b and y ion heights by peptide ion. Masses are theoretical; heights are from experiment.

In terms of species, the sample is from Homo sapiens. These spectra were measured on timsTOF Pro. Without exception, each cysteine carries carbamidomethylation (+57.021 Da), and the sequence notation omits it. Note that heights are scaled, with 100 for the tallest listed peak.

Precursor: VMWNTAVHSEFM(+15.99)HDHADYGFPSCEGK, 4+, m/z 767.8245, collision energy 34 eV
333.177|50 = y3
417.195|48 = b3
531.238|47 = b4
580.240|83 = y5
580.240|56 = y10++
677.292|100 = y6
684.288|66 = y12++
703.323|53 = b6
802.392|8 = b7
824.361|51 = y7
881.382|32 = y8
1021.904|71 = y17++
1044.446|28 = y9
1094.454|33 = b18++
1122.965|25 = b19++
1133.949|37 = y19++
1159.472|28 = y10
1219.002|55 = y21++

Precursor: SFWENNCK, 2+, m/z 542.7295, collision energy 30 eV
307.143|65 = y2
421.186|73 = y3
421.187|6 = b3
535.229|100 = y4
550.230|33 = b4
664.272|88 = y5
664.273|70 = b5
850.351|49 = y6

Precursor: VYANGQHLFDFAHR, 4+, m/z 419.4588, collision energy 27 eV
312.178|45 = y2
383.215|45 = y3
530.283|35 = y4
614.305|57 = y10++
645.310|33 = y5
671.326|60 = y11++
706.845|43 = y12++
792.379|100 = y6
905.463|61 = y7
1042.522|32 = y8